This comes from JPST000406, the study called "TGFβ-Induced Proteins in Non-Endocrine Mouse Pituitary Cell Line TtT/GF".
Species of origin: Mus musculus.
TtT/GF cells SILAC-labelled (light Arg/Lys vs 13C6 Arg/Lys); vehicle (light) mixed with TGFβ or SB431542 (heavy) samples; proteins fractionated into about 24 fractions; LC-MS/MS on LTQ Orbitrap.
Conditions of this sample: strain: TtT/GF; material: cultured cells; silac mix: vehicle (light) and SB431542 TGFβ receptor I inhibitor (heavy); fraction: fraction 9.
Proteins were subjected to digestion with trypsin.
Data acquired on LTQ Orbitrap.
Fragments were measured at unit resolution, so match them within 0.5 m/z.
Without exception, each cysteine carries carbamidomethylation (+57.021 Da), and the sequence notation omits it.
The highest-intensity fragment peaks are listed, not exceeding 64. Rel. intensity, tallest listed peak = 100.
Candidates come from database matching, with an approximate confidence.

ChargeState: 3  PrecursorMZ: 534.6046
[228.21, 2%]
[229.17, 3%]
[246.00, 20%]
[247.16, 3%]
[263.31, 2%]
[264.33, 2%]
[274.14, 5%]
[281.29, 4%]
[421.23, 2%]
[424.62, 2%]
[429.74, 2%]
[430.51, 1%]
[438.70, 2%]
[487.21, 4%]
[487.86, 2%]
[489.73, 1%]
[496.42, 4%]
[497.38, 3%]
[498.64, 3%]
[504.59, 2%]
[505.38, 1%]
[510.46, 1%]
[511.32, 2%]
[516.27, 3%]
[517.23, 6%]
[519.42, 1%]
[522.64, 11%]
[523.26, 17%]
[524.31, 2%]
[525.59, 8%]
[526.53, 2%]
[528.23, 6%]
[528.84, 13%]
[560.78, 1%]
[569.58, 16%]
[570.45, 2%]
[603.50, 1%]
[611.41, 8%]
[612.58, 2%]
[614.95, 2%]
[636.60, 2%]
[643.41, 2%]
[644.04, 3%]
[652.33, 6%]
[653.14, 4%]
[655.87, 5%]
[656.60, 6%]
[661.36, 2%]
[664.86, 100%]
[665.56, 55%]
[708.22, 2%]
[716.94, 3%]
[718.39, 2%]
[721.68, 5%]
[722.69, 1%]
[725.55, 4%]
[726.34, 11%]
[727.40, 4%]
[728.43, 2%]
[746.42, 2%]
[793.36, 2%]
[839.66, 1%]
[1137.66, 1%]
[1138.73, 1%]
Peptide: CIGK(+6)PGGSLDNSEQK(+6), very strong, 99%
Modifications: a heavy SILAC label on K4 and a heavy SILAC label on K15 | Matched intensity: 49% | Bond coverage: 7 of 14 | Protein's organism: Mus musculus | Stretches of unproven order: G3-K4, P5-L9, N11-E13
Peak labels:
mz,ion
281.29,y2
611.41,y5
726.34,y6
569.58,y11^2
664.86,y13^2
721.68,y14^2
274.14,b2
496.42,b10^2
661.36,b13^2
725.55,b14^2
246.00,a2
528.84,prec-H2O^3
612.58,y5 M+1
727.40,y6 M+1